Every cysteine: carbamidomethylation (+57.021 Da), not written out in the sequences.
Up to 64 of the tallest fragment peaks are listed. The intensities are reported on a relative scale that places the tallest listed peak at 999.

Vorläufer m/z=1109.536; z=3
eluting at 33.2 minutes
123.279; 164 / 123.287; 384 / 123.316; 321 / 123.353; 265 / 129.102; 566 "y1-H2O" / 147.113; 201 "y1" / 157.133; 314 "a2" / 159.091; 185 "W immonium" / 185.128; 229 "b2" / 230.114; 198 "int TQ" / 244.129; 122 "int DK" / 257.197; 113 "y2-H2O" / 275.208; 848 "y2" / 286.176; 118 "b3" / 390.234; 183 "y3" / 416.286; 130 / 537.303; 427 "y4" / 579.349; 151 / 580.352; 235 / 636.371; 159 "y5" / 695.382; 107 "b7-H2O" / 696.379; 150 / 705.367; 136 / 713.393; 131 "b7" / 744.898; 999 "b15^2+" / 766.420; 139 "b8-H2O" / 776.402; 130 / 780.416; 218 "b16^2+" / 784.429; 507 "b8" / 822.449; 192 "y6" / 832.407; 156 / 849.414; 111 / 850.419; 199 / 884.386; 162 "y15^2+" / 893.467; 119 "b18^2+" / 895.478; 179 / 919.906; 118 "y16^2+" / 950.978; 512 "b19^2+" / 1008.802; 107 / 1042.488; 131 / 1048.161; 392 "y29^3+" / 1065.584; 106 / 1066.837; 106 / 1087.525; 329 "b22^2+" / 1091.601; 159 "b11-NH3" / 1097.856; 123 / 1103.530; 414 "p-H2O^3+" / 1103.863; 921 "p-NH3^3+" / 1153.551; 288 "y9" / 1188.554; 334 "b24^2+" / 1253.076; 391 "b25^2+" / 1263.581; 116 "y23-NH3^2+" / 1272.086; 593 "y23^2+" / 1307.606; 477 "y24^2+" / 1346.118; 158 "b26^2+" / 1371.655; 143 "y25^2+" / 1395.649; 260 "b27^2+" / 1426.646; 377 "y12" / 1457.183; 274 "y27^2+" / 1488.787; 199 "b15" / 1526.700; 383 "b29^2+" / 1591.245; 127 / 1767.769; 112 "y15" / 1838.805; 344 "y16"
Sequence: AITQGNKAPARPAPDAPEDTGDSDEWVFDKK (prob. 99%)
Mods: none
Matched intensity: 80%
Bond coverage: 18 of 30
Neutral mass: 3325.586 Da
Residues whose order the peaks leave open: A1-I2, G5-N6, P9-D15, P17-E18, T20-D22, S23-D24

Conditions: Taxon: Homo sapiens. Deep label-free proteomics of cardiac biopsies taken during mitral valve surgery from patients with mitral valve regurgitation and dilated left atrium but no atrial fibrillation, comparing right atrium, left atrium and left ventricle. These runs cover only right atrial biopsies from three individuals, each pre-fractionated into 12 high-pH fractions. The sample: material: right atrium biopsy; clinical group: mitral valve regurgitation; fraction: 10. Protease: trypsin. Acquisition: HCD on Q Exactive.